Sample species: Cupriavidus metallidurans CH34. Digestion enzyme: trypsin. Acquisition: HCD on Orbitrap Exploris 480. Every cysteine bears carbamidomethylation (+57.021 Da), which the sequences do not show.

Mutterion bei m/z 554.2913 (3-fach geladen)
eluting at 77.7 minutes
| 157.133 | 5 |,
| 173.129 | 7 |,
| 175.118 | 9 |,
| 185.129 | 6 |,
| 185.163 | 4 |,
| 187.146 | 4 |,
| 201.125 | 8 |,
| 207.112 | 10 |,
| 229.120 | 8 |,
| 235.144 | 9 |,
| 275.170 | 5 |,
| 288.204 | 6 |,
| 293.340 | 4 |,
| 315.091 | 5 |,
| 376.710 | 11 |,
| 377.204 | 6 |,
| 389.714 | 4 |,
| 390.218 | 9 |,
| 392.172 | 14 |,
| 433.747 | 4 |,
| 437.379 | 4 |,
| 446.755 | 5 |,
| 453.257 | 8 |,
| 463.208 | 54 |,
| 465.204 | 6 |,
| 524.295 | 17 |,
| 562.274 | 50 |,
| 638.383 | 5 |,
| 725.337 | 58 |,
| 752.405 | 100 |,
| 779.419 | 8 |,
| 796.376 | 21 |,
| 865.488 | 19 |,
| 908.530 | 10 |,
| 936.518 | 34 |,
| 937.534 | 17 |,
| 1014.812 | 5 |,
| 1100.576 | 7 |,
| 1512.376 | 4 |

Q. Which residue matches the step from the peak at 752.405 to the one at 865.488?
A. The separation is 113.083, consistent with leucine or isoleucine (L/I) at residue mass 113.084.

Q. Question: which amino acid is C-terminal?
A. R, that is, arginine.

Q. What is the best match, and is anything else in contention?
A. {"RPGAAALDLAYVACGR": "99%"}

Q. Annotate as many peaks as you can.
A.
ion	m/z
int. AL-28	157.133
y1	175.118
int. AL	185.129
int. LD-28	201.125
int. LD	229.120
b8^2	376.710
y3	392.172
b5	453.257
y4	463.208
b6	524.295
y5	562.274
y6	725.337
b8	752.405
y7	796.376
b9	865.488
a10	908.530
b10	936.518

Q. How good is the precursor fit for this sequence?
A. The calculated m/z equals 554.2911; accordingly, the error equals +0.3 ppm.

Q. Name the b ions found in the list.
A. b5, b6, b8, b9 and b10.